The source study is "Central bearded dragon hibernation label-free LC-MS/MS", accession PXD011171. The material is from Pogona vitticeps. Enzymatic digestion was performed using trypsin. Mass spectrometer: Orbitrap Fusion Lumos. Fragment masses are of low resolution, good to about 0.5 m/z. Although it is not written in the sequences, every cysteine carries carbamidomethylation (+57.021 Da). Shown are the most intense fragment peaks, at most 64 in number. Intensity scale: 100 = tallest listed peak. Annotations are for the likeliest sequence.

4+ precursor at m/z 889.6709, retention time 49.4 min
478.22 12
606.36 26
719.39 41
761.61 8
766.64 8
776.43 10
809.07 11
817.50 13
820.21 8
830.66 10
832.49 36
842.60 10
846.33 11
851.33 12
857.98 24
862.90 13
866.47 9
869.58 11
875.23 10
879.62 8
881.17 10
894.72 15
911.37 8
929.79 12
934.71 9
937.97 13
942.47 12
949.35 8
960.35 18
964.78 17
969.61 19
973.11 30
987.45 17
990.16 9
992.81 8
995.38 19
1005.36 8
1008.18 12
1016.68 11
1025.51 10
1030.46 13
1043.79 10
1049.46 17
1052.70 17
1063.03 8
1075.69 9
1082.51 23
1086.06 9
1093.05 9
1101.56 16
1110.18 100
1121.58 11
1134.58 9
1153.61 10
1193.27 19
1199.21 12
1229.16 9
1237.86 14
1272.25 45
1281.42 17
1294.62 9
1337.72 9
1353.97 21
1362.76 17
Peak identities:
478.22: y4
606.36: y5
719.39: y6
832.49: y7
995.38: y8
1082.51: y9
1153.61: y10
1337.72: y12
949.35: y18 2+
942.47: b8
894.72: b15 2+
937.97: b16 2+
973.11: b17 2+
1110.18: b20 2+
1237.86: b23 2+
1281.42: b24 2+
1272.25: b24-H2O 2+
1052.70: b19 2+ or b9-H2O
1362.76: b25 2+ or y25-H2O 2+
Likeliest peptide: KREDAITQQNTMQNESASADPSASYILQDTSR 0.90
Modified residues: none; Elemental formula: C144H235N45O58S; Bond coverage: 13 of 31; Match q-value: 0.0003; Source protein: PRKC apoptosis WT1 regulator protein (PAWR, A0ABM5GFK4)